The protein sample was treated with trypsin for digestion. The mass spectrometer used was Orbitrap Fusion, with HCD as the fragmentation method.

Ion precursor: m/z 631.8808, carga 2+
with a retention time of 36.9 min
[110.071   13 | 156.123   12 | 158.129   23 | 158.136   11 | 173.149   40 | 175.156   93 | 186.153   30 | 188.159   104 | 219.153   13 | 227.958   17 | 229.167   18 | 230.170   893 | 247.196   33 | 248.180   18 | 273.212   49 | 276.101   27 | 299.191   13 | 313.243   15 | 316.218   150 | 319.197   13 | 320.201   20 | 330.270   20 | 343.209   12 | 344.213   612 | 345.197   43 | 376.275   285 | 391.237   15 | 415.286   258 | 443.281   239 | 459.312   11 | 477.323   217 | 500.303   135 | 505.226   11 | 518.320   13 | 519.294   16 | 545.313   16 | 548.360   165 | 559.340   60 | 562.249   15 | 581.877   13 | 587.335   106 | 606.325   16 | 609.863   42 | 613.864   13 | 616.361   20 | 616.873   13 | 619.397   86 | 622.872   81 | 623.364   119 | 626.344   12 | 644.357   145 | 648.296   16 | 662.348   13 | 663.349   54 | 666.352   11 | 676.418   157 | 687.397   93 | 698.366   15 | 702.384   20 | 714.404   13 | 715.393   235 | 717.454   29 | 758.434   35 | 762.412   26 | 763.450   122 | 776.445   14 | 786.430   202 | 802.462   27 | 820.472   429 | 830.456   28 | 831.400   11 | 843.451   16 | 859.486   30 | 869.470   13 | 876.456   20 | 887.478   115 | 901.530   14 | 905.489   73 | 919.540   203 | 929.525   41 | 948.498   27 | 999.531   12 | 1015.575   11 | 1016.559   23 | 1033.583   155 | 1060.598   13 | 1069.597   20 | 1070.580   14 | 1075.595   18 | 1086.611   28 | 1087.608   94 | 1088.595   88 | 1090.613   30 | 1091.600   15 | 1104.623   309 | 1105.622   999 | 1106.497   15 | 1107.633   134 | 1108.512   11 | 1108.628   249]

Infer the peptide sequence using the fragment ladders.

Precursor at m/z 631.8808 and 2+, hence neutral mass 1261.747 Da.

y ions, from the C-terminus, starting at water plus a proton (19.018):
y1 376.275: +357.257 = K(+229.16)
y2 477.323: +101.048 = T
y3 548.360: +71.037 = A
y4 619.397: +71.037 = A
y5 676.418: +57.021 = G
y6 763.450: +87.032 = S
y7 820.472: +57.022 = G
y8 919.540: +99.068 = V
From the end of the y ladder to the whole peptide (MH+): 343.21 = N with the terminal +229.16

The b ions, taken from the N-terminus, build up from a proton (1.007):
b1 344.213: +343.206 = N with the terminal +229.16
b2 443.281: +99.068 = V
b3 500.303: +57.022 = G
b4 587.335: +87.032 = S
b5 644.357: +57.022 = G
b6 715.393: +71.036 = A
b7 786.430: +71.037 = A
b8 887.478: +101.048 = T
Remainder from the last b ion to MH+ minus water: 357.27 = K(+229.16)

The peptide that matches is [TMT6plex]-NVGSGAATK[TMT6plex], with a calculated mass of 1261.740 Da.

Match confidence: 90%
Matched peaks: y1 376.275 | y2 477.323 | y3 548.360 | y4 619.397 | y5 676.418 | y6 763.450 | y7 820.472 | y8 919.540 | b1 344.213 | b2 443.281 | b3 500.303 | b4 587.335 | b5 644.357 | b6 715.393 | b7 786.430 | b8 887.478 | y2-H2O 459.312 | y7-H2O 802.462 | y8-H2O 901.530 | b5-H2O 626.344 | b6-NH3 698.366 | b8-H2O 869.470 | a1 316.218 | a2 415.286 | a4 559.340 | a5 616.361 | a6 687.397 | a7 758.434 | a8 859.486 | precursor-H2O++ 622.872 | precursor-NH3++ 623.364 | intact tag 230.170